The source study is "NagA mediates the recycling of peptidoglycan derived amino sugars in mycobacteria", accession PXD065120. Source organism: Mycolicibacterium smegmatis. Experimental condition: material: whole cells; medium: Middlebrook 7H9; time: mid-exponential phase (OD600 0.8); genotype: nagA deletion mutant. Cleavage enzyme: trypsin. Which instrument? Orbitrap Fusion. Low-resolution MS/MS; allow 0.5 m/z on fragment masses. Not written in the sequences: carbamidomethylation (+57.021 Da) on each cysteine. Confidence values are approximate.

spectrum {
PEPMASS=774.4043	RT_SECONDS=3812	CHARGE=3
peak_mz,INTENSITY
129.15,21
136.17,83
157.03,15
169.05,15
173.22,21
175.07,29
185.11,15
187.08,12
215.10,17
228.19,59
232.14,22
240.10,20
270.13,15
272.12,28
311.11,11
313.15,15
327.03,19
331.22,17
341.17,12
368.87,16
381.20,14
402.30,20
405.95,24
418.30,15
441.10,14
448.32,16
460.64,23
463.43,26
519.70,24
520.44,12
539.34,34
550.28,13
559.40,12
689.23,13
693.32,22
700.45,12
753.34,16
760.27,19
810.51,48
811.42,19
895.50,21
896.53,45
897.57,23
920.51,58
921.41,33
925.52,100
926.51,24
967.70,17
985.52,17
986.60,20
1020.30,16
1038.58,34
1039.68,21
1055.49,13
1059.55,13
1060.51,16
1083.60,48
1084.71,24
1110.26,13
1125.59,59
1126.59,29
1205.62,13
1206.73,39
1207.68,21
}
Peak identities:
- 175.07: y1 +R
- 232.14: y2 +G
- 331.22: y3 +V
- 402.30: y4 +A
- 539.34: y5 +H
- 270.13: y5²⁺
- 753.34: y7 +TL
- 810.51: y8 +G
- 405.95: y8²⁺
- 925.52: y9 +N(deam)
- 463.43: y9²⁺
- 1038.58: y10 +L
- 185.11: b2 +AL
- 693.32: b7
- 920.51: b9 +IN
- 1083.60: b10 +Y
- 215.10: y2-NH3
- 550.28: a6
- 313.15: b3 or y3-H2O
- 1125.59: y11 or y21²⁺
- 136.17: imm. Y
- 811.42: y8 iso1
- 921.41: b9 iso1
- 926.51: y9 iso1
- 1039.68: y10 iso1
- 1084.71: b10 iso1
Top candidate: ALQAGHDINYISLN(deam)GTLHAVGR
Certainty: very strong, 98%
Could also be: none found
PTMs: deamidation on N14; Elemental formula: C101H161N31O32; Calculated monoisotopic mass: 2320.1924 Da; Error: -0.6 ppm; Share of listed intensity explained: 53%; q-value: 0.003; Source protein: Alpha-methylacyl-CoA racemase (MSMEI_5050, I7GEX0); Residues: 124-145; Organism: Mycolicibacterium smegmatis; Measured neutral mass: 2320.191 Da; Residues whose order the peaks leave open: A1-L2, Q3-D7, I8-N9, I11-S12, T16-L17